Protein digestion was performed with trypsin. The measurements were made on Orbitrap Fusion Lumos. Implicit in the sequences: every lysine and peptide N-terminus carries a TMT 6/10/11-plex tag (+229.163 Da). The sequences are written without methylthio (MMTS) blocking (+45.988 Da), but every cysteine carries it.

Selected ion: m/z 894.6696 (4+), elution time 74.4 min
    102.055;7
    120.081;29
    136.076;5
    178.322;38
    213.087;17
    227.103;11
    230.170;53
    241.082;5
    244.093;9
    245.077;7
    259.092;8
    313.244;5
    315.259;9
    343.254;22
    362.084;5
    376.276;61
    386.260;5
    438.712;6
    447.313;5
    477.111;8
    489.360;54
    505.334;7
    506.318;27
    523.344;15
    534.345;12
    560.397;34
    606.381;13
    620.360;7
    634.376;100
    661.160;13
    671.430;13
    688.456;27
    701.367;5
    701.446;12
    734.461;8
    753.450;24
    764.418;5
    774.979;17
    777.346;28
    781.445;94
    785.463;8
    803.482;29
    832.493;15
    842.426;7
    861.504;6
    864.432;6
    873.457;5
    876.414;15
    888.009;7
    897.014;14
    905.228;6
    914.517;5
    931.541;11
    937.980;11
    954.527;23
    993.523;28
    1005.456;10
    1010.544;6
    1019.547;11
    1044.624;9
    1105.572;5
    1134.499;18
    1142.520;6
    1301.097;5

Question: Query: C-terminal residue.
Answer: K, that is, lysine.

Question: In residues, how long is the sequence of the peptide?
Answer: Number of residues: 23.

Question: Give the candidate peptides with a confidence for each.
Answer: IYQFPDCDS[+79.9663]DEDEDFKLQDQALK (near certain)

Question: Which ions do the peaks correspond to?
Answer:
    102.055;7 imm(E)
    120.081;29 imm(F)
    136.076;5 imm(Y)
    178.322;38 ?
    213.087;17 int. PD
    227.103;11 ?
    230.170;53 intact tag
    241.082;5 ?
    244.093;9 int. QD
    245.077;7 int. DE
    259.092;8 ?
    313.244;5 ?
    315.259;9 a1+
    343.254;22 b1+
    362.084;5 int. PDC
    376.276;61 y1+
    386.260;5 ?
    438.712;6 ?
    447.313;5 ?
    477.111;8 int. PDCD
    489.360;54 y2+
    505.334;7 int. FK
    506.318;27 b2+
    523.344;15 ?
    534.345;12 ?
    560.397;34 y3+
    606.381;13 a3+
    620.360;7 int. DFK
    634.376;100 b3+
    661.160;13 ?
    671.430;13 y4-NH3+
    688.456;27 y4+
    701.367;5 ?
    701.446;12 y8++
    734.461;8 ?
    753.450;24 a4+
    764.418;5 b4-NH3+
    774.979;17 y9++
    777.346;28 ?
    781.445;94 b4+
    785.463;8 ?
    803.482;29 y5+
    832.493;15 y10++
    842.426;7 ?
    861.504;6 ?
    864.432;6 ?
    873.457;5 ?
    876.414;15 ?
    888.009;7 y11-H2O++
    897.014;14 y11++
    905.228;6 ?
    914.517;5 y6-NH3+
    931.541;11 y6+
    937.980;11 ?
    954.527;23 y12++
    993.523;28 b6+
    1005.456;10 ?
    1010.544;6 y13-NH3++
    1019.547;11 ?
    1044.624;9 y7+
    1105.572;5 ?
    1134.499;18 ?
    1142.520;6 b7+
    1301.097;5 ?